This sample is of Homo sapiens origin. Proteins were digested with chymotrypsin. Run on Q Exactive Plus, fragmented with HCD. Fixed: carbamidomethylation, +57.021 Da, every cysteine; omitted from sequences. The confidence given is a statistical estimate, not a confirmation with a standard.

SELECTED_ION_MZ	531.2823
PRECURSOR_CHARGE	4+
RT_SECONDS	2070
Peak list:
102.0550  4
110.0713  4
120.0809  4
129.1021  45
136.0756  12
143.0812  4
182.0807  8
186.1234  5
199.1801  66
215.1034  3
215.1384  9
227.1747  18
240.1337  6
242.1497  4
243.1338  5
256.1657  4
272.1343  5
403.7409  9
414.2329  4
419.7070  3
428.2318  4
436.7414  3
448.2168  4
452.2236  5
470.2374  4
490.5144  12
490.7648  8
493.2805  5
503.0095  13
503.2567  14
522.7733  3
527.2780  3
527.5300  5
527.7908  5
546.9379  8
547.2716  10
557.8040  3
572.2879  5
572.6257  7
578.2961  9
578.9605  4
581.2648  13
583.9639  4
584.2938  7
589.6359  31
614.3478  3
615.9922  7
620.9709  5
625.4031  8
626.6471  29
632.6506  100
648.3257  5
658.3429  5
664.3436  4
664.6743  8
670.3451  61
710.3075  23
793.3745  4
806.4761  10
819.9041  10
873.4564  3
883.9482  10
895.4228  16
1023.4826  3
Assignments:
182.0807  y1+ +Y
452.2236  y3+ +RN
581.2648  y4+ +E
710.3075  y5+ +E
419.7070  y6++ +K
895.4228  y7+ +G
448.2168  y7++
1023.4826  y8+ +Q
819.9041  y13++
546.9379  y13+++
883.9482  y14++ +K
589.6359  y14+++
632.6506  y15+++ +E
670.3451  y16+++ +L
503.0095  y16++++
227.1747  b2+ +LL
614.3478  b10++
199.1801  a2+
186.1234  internal-GK
215.1384  internal-LE-CO
243.1338  internal-LE
102.0550  Imm-E
136.0756  Imm-Y
503.2567  y16++++ 13C
547.2716  y13+++ 13C
Assignment: LLEKSRICVQGKEERNY
ID confidence: secure, 99%
Mods: only the fixed ones
Protein: Unconventional myosin-VI (MYO6, Q9UM54)
Residues: 229-245
Protein's organism: Homo sapiens
Neutral mass: 2121.100 Da